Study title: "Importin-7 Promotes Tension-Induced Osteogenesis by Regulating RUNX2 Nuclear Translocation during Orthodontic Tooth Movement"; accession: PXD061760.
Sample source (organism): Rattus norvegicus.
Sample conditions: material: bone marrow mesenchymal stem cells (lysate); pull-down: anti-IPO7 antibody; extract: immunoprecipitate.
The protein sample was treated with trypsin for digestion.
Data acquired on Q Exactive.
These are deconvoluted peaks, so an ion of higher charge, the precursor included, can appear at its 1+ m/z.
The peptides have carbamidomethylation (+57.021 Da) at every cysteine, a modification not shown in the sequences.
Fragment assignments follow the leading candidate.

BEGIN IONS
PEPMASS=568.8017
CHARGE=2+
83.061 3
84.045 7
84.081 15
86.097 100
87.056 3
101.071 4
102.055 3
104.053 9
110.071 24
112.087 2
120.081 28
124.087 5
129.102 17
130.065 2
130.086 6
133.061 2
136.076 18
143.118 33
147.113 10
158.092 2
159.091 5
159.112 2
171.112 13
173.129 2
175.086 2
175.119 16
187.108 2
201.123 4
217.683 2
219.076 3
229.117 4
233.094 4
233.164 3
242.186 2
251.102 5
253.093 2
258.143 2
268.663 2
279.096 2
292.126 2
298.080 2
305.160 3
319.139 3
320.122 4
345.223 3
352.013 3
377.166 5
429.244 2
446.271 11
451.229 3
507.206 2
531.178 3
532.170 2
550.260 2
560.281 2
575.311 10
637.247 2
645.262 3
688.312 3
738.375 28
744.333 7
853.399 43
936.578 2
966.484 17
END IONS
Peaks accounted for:
84.045  imm(E-H2O)
86.097  imm(L/I)
102.055  imm(E)
112.087  imm(R-NH3)
136.076  imm(Y)
143.118  a2
158.092  y1-NH3
171.112  b2
175.119  y1
201.123  internal-ID-CO
229.117  internal-ID
251.102  internal-DY-CO
279.096  internal-DY
345.223  y3
429.244  y4-NH3
446.271  y4
560.281  parent-NH3++
575.311  y5
738.375  y6
853.399  y7
966.484  y8
Possible sequences:
- GLIDYETGIR	0.99
Elemental formula: C50H81N13O17; Calculated monoisotopic mass: 1135.5873 Da; Protein: Dystonin (Dst, A0A8I5ZQD4); Protein positions: 1754-1763; Species: Rattus norvegicus; Neutral mass: 1135.589 Da; Order not fixed by the main ion series: G1-L2, G8-I9